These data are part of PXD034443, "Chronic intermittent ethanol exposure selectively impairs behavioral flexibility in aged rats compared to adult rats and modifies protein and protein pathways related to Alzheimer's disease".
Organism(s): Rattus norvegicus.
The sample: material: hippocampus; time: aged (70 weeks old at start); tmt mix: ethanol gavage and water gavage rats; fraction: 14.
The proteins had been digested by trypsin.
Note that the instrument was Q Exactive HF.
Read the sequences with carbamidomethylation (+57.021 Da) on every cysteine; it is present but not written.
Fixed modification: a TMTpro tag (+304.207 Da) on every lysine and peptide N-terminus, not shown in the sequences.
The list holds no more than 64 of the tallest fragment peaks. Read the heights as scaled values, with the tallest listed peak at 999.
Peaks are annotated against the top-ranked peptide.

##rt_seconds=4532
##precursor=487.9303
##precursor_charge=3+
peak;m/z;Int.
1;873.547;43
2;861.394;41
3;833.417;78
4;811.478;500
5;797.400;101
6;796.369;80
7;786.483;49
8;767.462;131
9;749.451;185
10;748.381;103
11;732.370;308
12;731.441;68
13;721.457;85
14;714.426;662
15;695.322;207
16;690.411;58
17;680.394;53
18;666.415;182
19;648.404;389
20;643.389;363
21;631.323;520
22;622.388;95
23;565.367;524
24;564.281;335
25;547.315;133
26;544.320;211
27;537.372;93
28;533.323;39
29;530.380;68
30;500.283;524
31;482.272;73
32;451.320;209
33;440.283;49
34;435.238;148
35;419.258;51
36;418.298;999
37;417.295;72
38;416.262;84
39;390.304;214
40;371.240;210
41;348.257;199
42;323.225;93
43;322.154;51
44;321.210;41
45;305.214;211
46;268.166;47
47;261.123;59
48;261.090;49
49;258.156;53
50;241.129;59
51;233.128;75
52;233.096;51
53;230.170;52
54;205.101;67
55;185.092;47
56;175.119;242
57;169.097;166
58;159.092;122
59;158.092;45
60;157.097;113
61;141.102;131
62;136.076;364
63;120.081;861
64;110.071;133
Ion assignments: 418.30 [b1]; 120.08 [imm. F]; 500.28 [y4-CH4SO]; 565.37 [b2]; 631.32 [y5-CH4SO]; 648.40 [b3-H2O]; 564.28 [y4]; 732.37 [y6-CH4SO]; 175.12 [y1]; 390.30 [a1]; 305.21 [cleaved tag]; 371.24 [y3-CH4SO]; 695.32 [y5]; 749.45 [b4-H2O]; 666.42 [b3]; 435.24 [y3]; 767.46 [b4]; 537.37 [a2]; 796.37 [y6]; 833.42 [y7-CH4SO]; 205.10 [internal TM-CO]; 258.16 [y2-CH4SO]; 322.15 [y2]; 233.10 [internal TM]; 261.09 [internal ME]; 158.09 [y1-NH3]
Suggested sequence: LFTTMELM[Oxidation]R - 0.99
PTMs: oxidation on M8; Formula: C58[13C]7H109N13[15N]2O18S2; Share of listed intensity explained: 58%; Bonds covered: 8 of 8; Observed mass: 1460.769 Da